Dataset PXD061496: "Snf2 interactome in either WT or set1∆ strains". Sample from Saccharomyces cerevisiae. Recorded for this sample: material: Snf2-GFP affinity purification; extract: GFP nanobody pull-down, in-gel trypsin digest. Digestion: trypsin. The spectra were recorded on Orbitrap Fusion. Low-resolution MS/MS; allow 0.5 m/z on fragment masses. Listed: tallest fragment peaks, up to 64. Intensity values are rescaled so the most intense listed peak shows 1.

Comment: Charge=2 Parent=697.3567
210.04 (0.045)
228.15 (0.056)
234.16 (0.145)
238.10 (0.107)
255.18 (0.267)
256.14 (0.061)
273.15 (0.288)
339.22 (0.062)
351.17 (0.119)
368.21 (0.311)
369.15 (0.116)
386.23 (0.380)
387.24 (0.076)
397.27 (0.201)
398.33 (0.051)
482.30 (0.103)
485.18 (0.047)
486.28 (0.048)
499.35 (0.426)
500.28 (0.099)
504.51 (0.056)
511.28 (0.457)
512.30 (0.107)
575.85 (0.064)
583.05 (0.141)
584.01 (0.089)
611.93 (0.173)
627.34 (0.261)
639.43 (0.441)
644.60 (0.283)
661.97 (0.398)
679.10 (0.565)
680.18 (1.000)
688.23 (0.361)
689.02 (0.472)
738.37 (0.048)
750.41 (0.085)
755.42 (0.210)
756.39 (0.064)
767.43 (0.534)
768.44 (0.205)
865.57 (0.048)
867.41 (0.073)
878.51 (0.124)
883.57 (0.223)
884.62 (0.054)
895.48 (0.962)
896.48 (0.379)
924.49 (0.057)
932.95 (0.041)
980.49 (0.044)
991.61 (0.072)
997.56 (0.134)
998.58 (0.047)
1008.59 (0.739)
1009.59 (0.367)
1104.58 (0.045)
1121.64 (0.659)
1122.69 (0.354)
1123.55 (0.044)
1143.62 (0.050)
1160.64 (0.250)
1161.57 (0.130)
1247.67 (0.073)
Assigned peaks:
895.48: y7
1008.59: y8
1121.64: y9
767.43: y6
511.28: y4
639.43: y5
499.35: b4
386.23: b3
896.48: y7 13C
1009.59: y8 13C
688.23: precursor-H2O++
1122.69: y9 13C
368.21: b3-H2O
273.15: b2
255.18: b2-H2O
627.34: b5
1160.64: b9
883.57: b7
755.42: b6
768.44: y6 13C
397.27: y3
611.93: y10++
234.16: y2
997.56: b8
1161.57: b9 13C
878.51: y7-NH3
512.30: y4 13C
482.30: b4-NH3
500.28: b4 13C
750.41: y6-NH3
387.24: b3 13C
1247.67: b10
991.61: y8-NH3
756.39: b6 13C
884.62: b7 13C
398.33: y3 13C
1143.62: b9-NH3
865.57: b7-H2O
738.37: b6-NH3
998.58: b8 13C
1104.58: y9-NH3
980.49: b8-NH3
Peptide: [Carbamidomethyl]-NTLLQQQNYSK (85%)
Mods: carbamidomethylation on the N-terminus; Theoretical neutral mass: 1392.6997 Da; Precursor mass error: -0.6 ppm; Matched intensity: 72%; Backbone bonds with an ion: 10 of 10; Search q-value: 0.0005; Protein match: SWI/SNF chromatin-remodeling complex subunit SWI1 (SWI1, P09547); Protein's organism: Saccharomyces cerevisiae; Residues whose order the peaks leave open: none